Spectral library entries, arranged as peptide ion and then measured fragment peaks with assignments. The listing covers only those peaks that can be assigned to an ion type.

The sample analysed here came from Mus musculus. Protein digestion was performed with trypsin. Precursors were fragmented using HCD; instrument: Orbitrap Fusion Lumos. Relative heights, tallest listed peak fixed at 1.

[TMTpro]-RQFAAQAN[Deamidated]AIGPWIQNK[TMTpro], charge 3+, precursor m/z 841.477
101.07=0.130 imm Q
120.08=0.079 imm F
155.08=0.117 internal-GP
159.09=0.137 imm W
256.14=0.169 internal-PW-CO
284.14=0.219 internal-PW
305.21=0.138 cleaved tag
341.16=0.222 internal-GPW
451.32=0.328 y1+
503.79=0.215 b6++
539.31=0.145 b7++
545.32=0.078 y6++
565.36=0.491 y2+
596.82=1.000 b8++
632.34=0.568 b9++
675.41=0.074 y3-H2O+
676.40=0.264 y3-NH3+
688.88=0.146 b10++
693.42=0.554 y3+
708.39=0.133 b11-H2O++
717.39=0.273 b11++
765.92=0.075 b12++
790.45=0.069 b4-NH3+
806.51=0.282 y4+
992.59=0.069 y5+
1006.58=0.075 b6+
1049.62=0.118 a7+
1077.61=0.105 b7+
1089.64=0.083 y6+
1146.66=0.145 y7+
1175.62=0.078 b8-NH3+
1192.64=0.578 b8+
1263.68=0.301 b9+
1348.77=0.210 a10+
1376.76=0.117 b10+
1433.78=0.139 b11+
ID confidence: firm

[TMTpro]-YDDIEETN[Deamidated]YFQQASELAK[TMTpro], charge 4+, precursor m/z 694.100
101.07=0.045 imm Q
102.06=0.171 imm E
120.08=0.140 imm F
136.08=0.081 imm Y
199.07=0.039 internal-TN[Deamidated]-H2O
213.09=0.036 internal-ET-H2O
217.08=0.071 internal-TN[Deamidated]
231.10=0.032 internal-ET
241.08=0.065 internal-EE-H2O
243.13=0.029 internal-IE
251.10=0.100 internal-N[Deamidated]Y-CO
257.12=0.045 internal-QQ
259.09=0.085 internal-EE
276.13=0.109 internal-FQ
279.10=0.037 internal-N[Deamidated]Y
305.21=0.068 cleaved tag
404.19=0.050 internal-FQQ
451.32=0.680 y1+
468.28=0.065 b1+
475.23=0.027 internal-FQQA
522.36=0.803 y2+
583.31=0.115 b2+
635.44=0.241 y3+
698.33=1.000 b3+
764.49=0.100 y4+
783.42=0.038 a4+
811.42=0.519 b4+
851.52=0.159 y5+
912.46=0.033 a5+
922.55=0.123 y6+
940.46=0.390 b5+
1050.61=0.038 y7+
1069.50=0.182 b6+
1152.54=0.028 b7-H2O+
1170.55=0.042 b7+
1285.57=0.030 b8+
1448.64=0.027 b9+
ID confidence: good

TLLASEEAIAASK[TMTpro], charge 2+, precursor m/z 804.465
185.13=0.058 internal-LA
187.14=0.273 a2+
215.14=0.494 b2+
305.21=0.126 cleaved tag
328.22=0.272 b3+
330.13=0.067 internal-EEA
346.12=0.061 internal-SEE
381.25=0.081 b4-H2O+
399.26=0.075 b4+
417.16=0.158 internal-ASEE
451.32=0.500 y1+
538.35=0.762 y2+
597.33=0.053 b6-H2O+
609.39=0.770 y3+
680.43=1.000 y4+
726.37=0.104 b7-H2O+
744.38=0.068 b7+
793.51=0.350 y5+
797.41=0.159 b8-H2O+
815.42=0.083 b8+
864.55=0.301 y6+
993.59=0.178 y7+
1122.63=0.067 y8+
1209.67=0.106 y9+
ID confidence: firm

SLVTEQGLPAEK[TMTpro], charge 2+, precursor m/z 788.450
158.09=0.031 internal-QG-CO
173.13=0.081 a2+
183.11=0.039 b2-H2O+
186.09=0.028 internal-QG
201.12=0.207 b2+
203.10=0.037 internal-TE-CO
213.09=0.061 internal-TE-H2O
231.10=0.034 internal-TE
305.21=0.083 cleaved tag
383.23=0.040 b4-H2O+
401.24=0.036 b4+
451.32=0.169 y1+
580.37=0.136 y2+
651.40=0.071 y3+
715.36=0.043 b7+
748.45=1.000 y4+
918.56=0.123 y6+
1258.69=0.033 y9-H2O+
ID confidence: firm

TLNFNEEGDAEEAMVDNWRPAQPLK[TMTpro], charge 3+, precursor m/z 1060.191
120.08=0.265 imm F
187.14=1.000 a2+
201.09=0.065 internal-AE
215.14=0.556 b2+
216.10=0.065 internal-NE-CO
226.08=0.097 internal-NE-H2O
228.14=0.135 internal-LN
234.12=0.411 internal-NF-CO
244.09=0.203 internal-NE
262.12=0.431 internal-NF
297.16=0.073 internal-PAQ
305.22=0.109 cleaved tag
311.17=0.059 b3-H2O+
329.18=0.463 b3+
330.13=0.081 internal-AEE
376.16=0.098 internal-NFN
391.16=0.061 internal-FNE
448.26=0.059 a4+
451.32=0.496 y1+
476.25=0.133 b4+
505.21=0.071 internal-NFNE
557.36=0.089 y7++
564.41=0.068 y2+
573.27=0.097 b5-NH3+
650.40=0.074 y8++
661.46=0.619 y3+
707.42=0.550 y9++
764.93=0.210 y10++
814.47=0.187 y11++
879.99=0.163 y12++
915.51=0.250 y13++
957.60=0.240 y6+
980.03=0.223 y14++
1044.55=0.125 y15++
1080.07=0.276 y16++
1096.69=0.083 y7-NH3+
1113.71=0.068 y7+
1137.58=0.059 y17++
1166.09=0.228 y18++
1230.62=0.129 y19++
1295.14=0.062 y20++
1413.84=0.111 y9+
1528.86=0.078 y10+
1627.94=0.065 y11+
1758.97=0.061 y12+
ID confidence: firm